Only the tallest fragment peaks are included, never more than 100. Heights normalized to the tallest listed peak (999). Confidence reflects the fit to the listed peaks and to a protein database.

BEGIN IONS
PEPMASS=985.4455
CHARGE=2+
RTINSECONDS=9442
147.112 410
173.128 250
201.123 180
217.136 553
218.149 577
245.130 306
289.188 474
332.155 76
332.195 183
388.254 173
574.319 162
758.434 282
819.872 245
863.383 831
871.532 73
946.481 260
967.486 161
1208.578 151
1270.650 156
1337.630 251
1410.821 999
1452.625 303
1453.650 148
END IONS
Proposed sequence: MLSWDEFDKEDGEVAAK [medium]; alternatively MLSWDEFDKEDGEAVAK [very low]
Fragment annotation (best match):
147.112	y1
201.123	y2-17
217.136	a2
218.149	y2
245.130	b2
289.188	y3
388.254	y4
574.319	y6
819.872	y14^2
863.383	y15^2
946.481	y9
1208.578	y11
1337.630	y12
1452.625	y13

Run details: The sample was prepared from Pseudomonas putida KT2440. Conditions of this sample: strain: PaW85 (KT2440 isogenic); material: whole cells; genotype: rluA deletion; medium: M9 glucose + casamino acids; time: mid-log phase. Cleavage enzyme: trypsin. The peptides were measured on LTQ Orbitrap XL.